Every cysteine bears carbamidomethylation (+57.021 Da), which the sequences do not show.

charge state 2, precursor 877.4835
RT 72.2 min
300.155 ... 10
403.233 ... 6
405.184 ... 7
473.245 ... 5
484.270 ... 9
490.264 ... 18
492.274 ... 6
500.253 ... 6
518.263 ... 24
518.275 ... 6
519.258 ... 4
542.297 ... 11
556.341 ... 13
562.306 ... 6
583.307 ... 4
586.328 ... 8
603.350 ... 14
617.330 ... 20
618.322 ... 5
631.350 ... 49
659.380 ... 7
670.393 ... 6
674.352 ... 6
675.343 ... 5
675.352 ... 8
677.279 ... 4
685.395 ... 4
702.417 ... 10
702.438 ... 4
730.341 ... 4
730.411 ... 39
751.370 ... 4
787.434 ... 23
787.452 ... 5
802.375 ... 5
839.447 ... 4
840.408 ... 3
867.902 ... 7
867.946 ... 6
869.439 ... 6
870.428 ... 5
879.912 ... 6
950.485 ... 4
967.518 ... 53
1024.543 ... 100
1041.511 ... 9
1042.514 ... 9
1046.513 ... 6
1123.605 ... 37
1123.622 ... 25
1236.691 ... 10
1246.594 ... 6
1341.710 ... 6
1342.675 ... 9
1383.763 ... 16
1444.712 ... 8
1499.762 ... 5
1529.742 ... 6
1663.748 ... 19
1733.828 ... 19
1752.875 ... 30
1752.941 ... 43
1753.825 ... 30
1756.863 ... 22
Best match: LDAAFIVGPAENPAIQK
Reliability: 0.65
Runners-up: LDAAFLVGPAENPAIQK (confidence 0.30)
Peak identities for the leading candidate:
mz,ion
300.155,b(3)
403.233,int AAFI
484.270,y(9)^2
490.264,a(5)
500.253,b(5)-H2O
518.263,b(5)
556.341,y(5)
562.306,y(11)^2
603.350,a(6)
631.350,b(6)
670.393,y(6)
702.417,a(7)
730.411,b(7)
787.434,b(8)
950.485,y(9)-NH3
967.518,y(9)
1024.543,y(10)
1123.605,y(11)
1236.691,y(12)
1383.763,y(13)

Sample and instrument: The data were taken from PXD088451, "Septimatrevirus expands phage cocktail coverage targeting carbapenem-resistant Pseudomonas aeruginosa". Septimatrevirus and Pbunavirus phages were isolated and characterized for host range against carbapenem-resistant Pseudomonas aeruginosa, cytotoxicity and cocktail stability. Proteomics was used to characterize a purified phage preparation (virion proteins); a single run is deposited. Digest: trypsin. The experiment used timsTOF HT as its mass spectrometer.